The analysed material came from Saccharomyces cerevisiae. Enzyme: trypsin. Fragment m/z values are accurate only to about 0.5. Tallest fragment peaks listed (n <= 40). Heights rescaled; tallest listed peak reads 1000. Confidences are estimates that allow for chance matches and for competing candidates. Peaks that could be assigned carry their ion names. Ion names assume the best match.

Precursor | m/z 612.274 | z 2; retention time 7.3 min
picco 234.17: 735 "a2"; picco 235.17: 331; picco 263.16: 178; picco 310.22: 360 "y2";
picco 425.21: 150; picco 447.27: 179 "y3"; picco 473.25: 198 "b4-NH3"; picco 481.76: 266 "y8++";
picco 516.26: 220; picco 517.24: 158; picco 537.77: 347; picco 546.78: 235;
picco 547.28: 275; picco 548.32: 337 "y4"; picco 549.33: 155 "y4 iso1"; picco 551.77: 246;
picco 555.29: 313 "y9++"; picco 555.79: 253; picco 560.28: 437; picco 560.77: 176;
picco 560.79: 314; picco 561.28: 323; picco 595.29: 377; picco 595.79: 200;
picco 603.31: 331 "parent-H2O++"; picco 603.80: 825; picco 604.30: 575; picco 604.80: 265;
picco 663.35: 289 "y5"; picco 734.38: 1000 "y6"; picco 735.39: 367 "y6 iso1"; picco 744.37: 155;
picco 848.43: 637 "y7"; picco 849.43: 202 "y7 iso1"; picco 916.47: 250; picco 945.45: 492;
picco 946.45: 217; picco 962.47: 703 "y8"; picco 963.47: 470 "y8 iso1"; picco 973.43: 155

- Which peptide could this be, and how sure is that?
  NFNNADTHYK
Confidence: 0.99
Other possibilities: nothing close

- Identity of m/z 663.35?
  What appears at m/z 663.35 is y5, namely the last 5 residues (DTHYK), charge 1+.

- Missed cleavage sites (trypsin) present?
  None.

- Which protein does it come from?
  Chromatin structure-remodeling complex subunit SFH1 (SFH1, Q06168), residues 64 to 73.